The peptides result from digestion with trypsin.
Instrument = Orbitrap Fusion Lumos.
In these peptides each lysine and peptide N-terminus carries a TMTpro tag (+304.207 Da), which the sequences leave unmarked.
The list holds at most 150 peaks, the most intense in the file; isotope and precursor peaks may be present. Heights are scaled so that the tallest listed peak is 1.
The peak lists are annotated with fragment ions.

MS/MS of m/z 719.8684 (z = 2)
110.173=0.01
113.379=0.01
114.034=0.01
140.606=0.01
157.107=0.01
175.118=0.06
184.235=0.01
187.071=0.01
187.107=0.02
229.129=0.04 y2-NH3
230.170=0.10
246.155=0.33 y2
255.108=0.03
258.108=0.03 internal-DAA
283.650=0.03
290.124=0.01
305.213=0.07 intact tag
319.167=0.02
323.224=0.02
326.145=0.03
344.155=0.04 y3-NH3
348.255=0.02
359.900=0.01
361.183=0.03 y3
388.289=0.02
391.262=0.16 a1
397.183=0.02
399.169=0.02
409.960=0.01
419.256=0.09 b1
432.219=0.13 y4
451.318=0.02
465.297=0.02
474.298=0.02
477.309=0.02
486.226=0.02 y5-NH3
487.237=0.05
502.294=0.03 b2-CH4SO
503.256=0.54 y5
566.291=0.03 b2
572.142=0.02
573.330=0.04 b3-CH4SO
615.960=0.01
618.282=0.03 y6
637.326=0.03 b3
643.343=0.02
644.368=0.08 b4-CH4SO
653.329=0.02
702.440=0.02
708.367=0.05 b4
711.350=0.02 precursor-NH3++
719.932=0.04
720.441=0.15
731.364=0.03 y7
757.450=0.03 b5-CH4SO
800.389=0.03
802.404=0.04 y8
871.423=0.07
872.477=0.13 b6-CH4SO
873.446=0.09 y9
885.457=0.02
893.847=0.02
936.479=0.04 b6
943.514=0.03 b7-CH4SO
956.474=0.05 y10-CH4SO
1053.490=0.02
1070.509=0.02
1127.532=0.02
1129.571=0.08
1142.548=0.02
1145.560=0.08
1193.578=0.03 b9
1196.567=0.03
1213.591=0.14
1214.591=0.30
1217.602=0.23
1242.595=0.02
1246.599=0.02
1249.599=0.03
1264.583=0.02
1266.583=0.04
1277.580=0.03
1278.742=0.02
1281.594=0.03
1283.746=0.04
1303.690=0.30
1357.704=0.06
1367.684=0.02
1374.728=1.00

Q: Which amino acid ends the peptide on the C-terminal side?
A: Alanine, symbol A.

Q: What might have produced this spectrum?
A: NM[+15.9949]AALDAADRA, high

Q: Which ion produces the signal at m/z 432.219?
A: At m/z 432.219 the ion is y4, which denotes the last 4 residues (ADRA), charge 1+.